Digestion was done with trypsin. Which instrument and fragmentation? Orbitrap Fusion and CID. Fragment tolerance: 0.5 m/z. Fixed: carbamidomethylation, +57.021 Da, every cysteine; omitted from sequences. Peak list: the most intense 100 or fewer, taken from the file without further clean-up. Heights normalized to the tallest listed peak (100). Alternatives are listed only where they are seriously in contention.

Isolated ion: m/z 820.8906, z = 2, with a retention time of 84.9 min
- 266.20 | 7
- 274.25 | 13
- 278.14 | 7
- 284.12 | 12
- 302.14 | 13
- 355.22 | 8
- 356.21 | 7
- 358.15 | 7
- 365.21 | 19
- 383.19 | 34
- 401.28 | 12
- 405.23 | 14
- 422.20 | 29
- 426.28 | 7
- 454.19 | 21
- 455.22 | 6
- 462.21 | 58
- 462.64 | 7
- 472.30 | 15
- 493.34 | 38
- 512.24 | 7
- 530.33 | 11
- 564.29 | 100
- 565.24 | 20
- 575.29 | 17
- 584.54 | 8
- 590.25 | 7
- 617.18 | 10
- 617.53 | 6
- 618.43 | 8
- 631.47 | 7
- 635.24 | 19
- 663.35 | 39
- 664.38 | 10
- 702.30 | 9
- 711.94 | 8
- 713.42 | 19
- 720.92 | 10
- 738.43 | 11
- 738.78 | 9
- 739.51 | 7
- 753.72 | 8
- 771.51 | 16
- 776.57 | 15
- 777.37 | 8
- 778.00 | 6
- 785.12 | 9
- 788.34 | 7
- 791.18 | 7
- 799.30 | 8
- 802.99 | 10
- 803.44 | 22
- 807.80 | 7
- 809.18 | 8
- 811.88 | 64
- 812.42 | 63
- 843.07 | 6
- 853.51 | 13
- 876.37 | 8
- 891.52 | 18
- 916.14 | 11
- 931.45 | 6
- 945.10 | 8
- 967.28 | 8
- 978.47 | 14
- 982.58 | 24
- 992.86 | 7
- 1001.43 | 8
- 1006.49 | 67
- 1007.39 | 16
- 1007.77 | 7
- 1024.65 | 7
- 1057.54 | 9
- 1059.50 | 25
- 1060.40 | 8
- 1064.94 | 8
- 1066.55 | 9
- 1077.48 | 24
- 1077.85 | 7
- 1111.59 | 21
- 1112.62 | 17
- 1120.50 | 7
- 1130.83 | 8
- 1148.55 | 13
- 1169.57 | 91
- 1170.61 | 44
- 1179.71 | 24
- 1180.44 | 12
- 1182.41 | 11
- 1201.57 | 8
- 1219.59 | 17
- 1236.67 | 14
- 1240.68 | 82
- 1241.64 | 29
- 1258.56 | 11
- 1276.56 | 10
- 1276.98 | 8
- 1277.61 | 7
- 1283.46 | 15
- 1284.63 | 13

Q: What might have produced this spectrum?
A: AETVAYDDLVAAGSMK - 99%

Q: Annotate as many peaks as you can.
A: 278.14 = y2; 284.12 = b3-H2O; 302.14 = b3; 365.21 = y3; 383.19 = b4-H2O; 401.28 = b4; 405.23 = y4-NH3; 422.20 = y4; 454.19 = b5-H2O; 472.30 = b5; 493.34 = y5; 564.29 = y6; 565.24 = y6 13C; 635.24 = b6; 663.35 = y7; 664.38 = y7 13C; 720.92 = y14++; 776.57 = y8 or y15-H2O++; 811.88 = prec-H2O++; 891.52 = y9; 978.47 = b9; 1006.49 = y10; 1007.39 = y10 13C; 1059.50 = b10-H2O; 1060.40 = b10-H2O 13C; 1077.48 = b10; 1148.55 = b11; 1169.57 = y11; 1170.61 = y11 13C; 1201.57 = b12-H2O; 1219.59 = b12; 1240.68 = y12; 1241.64 = y12 13C; 1258.56 = b13-H2O; 1276.56 = b13

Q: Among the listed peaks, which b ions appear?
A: b3, b4, b5, b6, b9, b10, b11, b12 and b13.

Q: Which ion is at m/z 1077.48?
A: m/z 1077.48 is labelled b10, which refers to the first 10 residues (AETVAYDDLV), charge 1+.

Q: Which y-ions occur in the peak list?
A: y2, y3, y4, y5, y6, y7, y9, y10, y11, y12 and y14.

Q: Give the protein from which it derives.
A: Obg-like ATPase 1 (AB1Y20_001491, A0AB34KC67), residues 363 to 378.